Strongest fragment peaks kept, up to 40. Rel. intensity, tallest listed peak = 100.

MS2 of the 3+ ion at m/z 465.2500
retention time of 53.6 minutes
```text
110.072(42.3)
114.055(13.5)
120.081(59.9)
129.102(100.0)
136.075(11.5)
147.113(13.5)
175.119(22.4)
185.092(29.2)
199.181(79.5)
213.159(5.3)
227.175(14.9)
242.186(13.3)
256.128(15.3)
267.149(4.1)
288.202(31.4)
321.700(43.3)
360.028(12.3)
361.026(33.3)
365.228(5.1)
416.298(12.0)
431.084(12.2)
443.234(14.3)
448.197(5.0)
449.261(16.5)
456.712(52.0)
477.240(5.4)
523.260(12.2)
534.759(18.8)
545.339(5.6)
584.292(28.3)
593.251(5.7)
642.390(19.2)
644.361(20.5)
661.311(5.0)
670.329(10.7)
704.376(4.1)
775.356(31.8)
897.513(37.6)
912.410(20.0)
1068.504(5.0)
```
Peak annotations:
* 175.119 = y1 +R
* 288.202 = y2 +I
* 661.311 = y5 +DEE
* 775.356 = y6 +N
* 912.410 = y7 +H
* 456.712 = y7 2+
* 1068.504 = y9 +GV
* 534.759 = y9 2+
* 584.292 = y10 2+ +V
* 227.175 = b2 +LI
* 448.197 = y7-NH3 2+
* 199.181 = a2
* 110.072 = immonium H
Leading candidate: LIVGVHNDEEIR, 0.99
Modifications: none
Formula: C60H100N18O20
Theoretical neutral mass: 1392.7361 Da
Mass error: -5.7 ppm
Explained intensity: 40%
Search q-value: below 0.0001
From protein: ethanolamine-phosphate cytidylyltransferase (pcyt-2.1, X5LPX5)
Species: Caenorhabditis elegans

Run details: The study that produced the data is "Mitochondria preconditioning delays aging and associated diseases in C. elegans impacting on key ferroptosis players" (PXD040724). Derived from Caenorhabditis elegans. Recorded for this sample: material: whole worms; extract: tryptic digest of worm lysate. The digestion used trypsin. Acquisition instrument: Q Exactive.